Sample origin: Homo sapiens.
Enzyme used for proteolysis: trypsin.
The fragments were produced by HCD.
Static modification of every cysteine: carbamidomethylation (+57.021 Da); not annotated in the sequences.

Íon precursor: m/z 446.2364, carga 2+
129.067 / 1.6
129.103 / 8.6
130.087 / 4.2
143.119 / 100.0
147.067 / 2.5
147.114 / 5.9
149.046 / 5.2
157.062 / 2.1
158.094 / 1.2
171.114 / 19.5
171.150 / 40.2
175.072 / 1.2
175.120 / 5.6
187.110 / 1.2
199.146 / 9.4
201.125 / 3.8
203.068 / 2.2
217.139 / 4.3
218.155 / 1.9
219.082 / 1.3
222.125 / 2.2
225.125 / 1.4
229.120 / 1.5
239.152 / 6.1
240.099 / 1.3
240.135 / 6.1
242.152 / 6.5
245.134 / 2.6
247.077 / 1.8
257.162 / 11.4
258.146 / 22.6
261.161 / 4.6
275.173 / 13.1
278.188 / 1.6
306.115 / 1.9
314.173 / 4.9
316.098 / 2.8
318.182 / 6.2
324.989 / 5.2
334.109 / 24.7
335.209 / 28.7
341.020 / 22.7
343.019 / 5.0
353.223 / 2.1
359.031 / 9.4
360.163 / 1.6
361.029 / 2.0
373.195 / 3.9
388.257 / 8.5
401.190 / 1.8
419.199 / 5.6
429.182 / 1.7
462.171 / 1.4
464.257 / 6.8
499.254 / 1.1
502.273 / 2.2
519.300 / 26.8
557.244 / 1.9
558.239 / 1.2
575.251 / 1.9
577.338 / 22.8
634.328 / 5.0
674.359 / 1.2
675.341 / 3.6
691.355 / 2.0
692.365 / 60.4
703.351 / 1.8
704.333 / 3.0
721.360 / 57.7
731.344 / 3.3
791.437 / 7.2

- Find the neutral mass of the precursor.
  890.458 Da. Working: subtract the proton mass 1.00728 from the m/z, then multiply by 2.

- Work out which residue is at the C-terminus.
  Lysine, i.e. K.

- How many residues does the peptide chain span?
  It contains 8 residues.

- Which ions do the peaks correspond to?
  y1 +K 147.11, y2 +Q 275.17, y3 +L 388.26, y4 +M 519.30, y5 +N[Deamidated] 634.33, y6 +S 721.36, b2 +AV 171.11, b3 +S 258.15, y1-H2O 129.10, y1-NH3 130.09, y2-H2O 257.16, y4-NH3 502.27, y6-H2O 703.35, y6-NH3 704.33, b3-H2O 240.14, a2 143.12, internal-SN[Deamidated]-CO 175.07, internal-VS 187.11, internal-SN[Deamidated] 203.07, internal-ML-CO 217.14, internal-N[Deamidated]M-CO 219.08, internal-LQ 242.15, internal-ML 245.13, internal-N[Deamidated]M 247.08, internal-SN[Deamidated]M-H2O 316.10, internal-SN[Deamidated]M 334.11, internal-N[Deamidated]ML 360.16, internal-MLQ 373.20

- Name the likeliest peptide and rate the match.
  AVSN[Deamidated]MLQK
Chance of being right: 0.99